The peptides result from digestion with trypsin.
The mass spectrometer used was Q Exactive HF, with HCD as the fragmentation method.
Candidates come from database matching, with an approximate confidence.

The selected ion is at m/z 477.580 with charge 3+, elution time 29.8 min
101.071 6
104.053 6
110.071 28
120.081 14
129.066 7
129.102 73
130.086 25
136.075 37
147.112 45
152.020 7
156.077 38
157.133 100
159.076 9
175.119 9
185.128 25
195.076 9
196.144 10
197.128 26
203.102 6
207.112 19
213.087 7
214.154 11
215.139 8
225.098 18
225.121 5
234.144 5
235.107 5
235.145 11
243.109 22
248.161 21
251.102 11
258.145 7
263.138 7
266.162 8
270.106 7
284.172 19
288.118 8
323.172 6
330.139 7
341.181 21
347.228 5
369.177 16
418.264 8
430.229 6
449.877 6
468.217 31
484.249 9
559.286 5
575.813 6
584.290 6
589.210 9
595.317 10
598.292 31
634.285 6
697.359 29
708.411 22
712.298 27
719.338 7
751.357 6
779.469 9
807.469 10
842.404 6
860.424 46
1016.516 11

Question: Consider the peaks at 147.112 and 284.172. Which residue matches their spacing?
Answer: The gap comes to 137.060. The residue that fits is histidine (H), residue mass 137.059.

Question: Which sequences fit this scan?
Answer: ALETGVYVNAEHK - very strong

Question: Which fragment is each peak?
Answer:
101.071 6 ?
104.053 6 ?
110.071 28 imm(H)
120.081 14 ?
129.066 7 ?
129.102 73 y1-H2O
130.086 25 y1-NH3
136.075 37 imm(Y)
147.112 45 y1
152.020 7 ?
156.077 38 ?
157.133 100 a2
159.076 9 internal TG
175.119 9 ?
185.128 25 b2
195.076 9 ?
196.144 10 ?
197.128 26 ?
203.102 6 ?
207.112 19 y3^2+
213.087 7 ?
214.154 11 ?
215.139 8 ?
225.098 18 ?
225.121 5 ?
234.144 5 ?
235.107 5 ?
235.145 11 internal VY-CO
243.109 22 ?
248.161 21 ?
251.102 11 ?
258.145 7 internal TGV
263.138 7 internal VY
266.162 8 y2-H2O
270.106 7 internal ETG-H2O
284.172 19 y2
288.118 8 internal ETG
323.172 6 ?
330.139 7 ?
341.181 21 ?
347.228 5 ?
369.177 16 ?
418.264 8 ?
430.229 6 ?
449.877 6 ?
468.217 31 ?
484.249 9 y4
559.286 5 y10^2+
575.813 6 ?
584.290 6 ?
589.210 9 ?
595.317 10 ?
598.292 31 y5
634.285 6 ?
697.359 29 y6
708.411 22 ?
712.298 27 ?
719.338 7 ?
751.357 6 ?
779.469 9 ?
807.469 10 ?
842.404 6 y7-H2O
860.424 46 y7
1016.516 11 y9